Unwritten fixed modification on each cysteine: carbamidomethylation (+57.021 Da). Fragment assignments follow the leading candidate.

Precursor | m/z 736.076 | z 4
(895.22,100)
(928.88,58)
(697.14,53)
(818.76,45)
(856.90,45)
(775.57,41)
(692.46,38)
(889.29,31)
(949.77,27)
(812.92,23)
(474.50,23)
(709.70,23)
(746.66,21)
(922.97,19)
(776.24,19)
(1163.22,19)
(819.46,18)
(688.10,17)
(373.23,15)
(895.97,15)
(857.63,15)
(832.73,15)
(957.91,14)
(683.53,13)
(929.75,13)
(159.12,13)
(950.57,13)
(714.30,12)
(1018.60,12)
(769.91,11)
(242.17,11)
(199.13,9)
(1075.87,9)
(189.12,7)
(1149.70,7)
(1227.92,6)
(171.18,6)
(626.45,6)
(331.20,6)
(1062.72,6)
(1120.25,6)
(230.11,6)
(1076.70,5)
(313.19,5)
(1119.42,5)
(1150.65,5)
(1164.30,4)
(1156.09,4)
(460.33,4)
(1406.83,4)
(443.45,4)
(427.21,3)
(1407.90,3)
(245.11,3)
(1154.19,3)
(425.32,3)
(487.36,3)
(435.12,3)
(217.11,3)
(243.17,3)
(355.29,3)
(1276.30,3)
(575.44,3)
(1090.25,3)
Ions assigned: 159.12 b2, 242.17 b3-H2O, 355.29 y3-H2O, 373.23 y3, 474.50 y4 or y8 2+, 575.44 y10 2+, 746.66 y21 3+, 775.57 y22 3+, 818.76 y23 3+, 819.46 y7, 832.73 y16 2+, 856.90 y24 3+, 895.22 y25 3+, 928.88 y26 3+, 949.77 y18 2+, 957.91 y27 3+, 1075.87 y20 2+, 1119.42 y21 2+, 1149.70 y10, 1150.65 y10 13C, 1406.83 y13, 1407.90 y13 13C
Best candidate: ASTNN[+0.9840]ESSN[+0.9840]HSFGSLGSLSDKESETPEK
Confidence in the match: 20%
Also possible: ASTN[+0.9840]NESSN[+0.9840]HSFGSLGSLSDKESETPEK (confidence 20%); ASTN[+0.9840]N[+0.9840]ESSNHSFGSLGSLSDKESETPEK (confidence 5%)

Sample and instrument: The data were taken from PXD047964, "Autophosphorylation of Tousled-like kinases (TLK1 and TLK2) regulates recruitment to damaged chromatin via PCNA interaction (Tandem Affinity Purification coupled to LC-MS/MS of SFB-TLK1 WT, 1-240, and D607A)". The sample was obtained from Homo sapiens. Recorded for this sample: strain: HEK293T; material: cells; treatment: tandem affinity purification with SFB-TLK1 bait; extract: streptavidin and S-protein affinity purified complexes. The peptides come from proteins digested with trypsin. The peptides were measured on Orbitrap Fusion Lumos. Fragment tolerance: 0.5 m/z.